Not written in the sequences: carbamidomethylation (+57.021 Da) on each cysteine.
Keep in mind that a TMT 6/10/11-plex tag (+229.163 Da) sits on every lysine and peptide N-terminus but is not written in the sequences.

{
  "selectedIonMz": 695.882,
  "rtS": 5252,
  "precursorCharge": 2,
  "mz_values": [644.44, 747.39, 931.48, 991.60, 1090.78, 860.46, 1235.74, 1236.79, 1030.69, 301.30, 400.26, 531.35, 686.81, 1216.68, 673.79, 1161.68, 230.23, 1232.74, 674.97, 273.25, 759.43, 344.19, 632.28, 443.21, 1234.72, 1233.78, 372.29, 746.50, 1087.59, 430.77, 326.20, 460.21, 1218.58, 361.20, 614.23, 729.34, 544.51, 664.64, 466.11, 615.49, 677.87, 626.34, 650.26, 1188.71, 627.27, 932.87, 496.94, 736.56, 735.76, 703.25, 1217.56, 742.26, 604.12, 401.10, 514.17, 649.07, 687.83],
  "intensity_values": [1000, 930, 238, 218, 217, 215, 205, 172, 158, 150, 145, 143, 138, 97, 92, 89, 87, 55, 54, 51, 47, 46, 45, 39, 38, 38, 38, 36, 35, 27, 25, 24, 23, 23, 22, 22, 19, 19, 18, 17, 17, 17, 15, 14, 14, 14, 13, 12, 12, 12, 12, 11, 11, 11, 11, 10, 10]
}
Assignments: a1 at 273.25, b1 at 301.30, y3-17 at 344.19, y3 at 361.20, a2 at 372.29, b2 at 400.26, b2 M+1 at 401.10, y8^2+ at 430.77, y4-17 at 443.21, y4 at 460.21, b3 or y5 at 531.35, b4-18 at 614.23, b4 at 632.28, y6 at 644.44, prec-18^2+ at 686.81, b5-18 at 729.34, b5 at 747.39, y7 at 759.43, y8 or b6 at 860.46, b7 at 931.48, y9 at 991.60, b8 at 1030.69, b9 at 1087.59, y10 at 1090.78, b10 at 1216.68, b10 M+1 at 1217.56
Candidates:
#1 AVMTDLAVGER | 0.99
Chemical formula: C56[13C]4H104N15[15N]O19S; Bonds covered: 9 of 10; Protein: Narbonolide/10-deoxymethynolide synthase PikA1 (PAPYR_8948, A0ABQ8U9J5); Taxon: Paratrimastix pyriformis

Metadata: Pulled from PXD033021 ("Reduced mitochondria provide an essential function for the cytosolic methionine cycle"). The specimen is from Paratrimastix pyriformis. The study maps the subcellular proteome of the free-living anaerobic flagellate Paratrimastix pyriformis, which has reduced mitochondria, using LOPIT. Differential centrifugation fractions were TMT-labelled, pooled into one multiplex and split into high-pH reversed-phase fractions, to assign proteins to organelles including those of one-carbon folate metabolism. Sample conditions: material: cells; tmt channels: differential centrifugation subcellular fractions (LOPIT). Cleavage enzyme: trypsin. The instrument in this experiment was Orbitrap Fusion; ions were fragmented by CID. Low-resolution MS/MS; allow 0.5 m/z on fragment masses.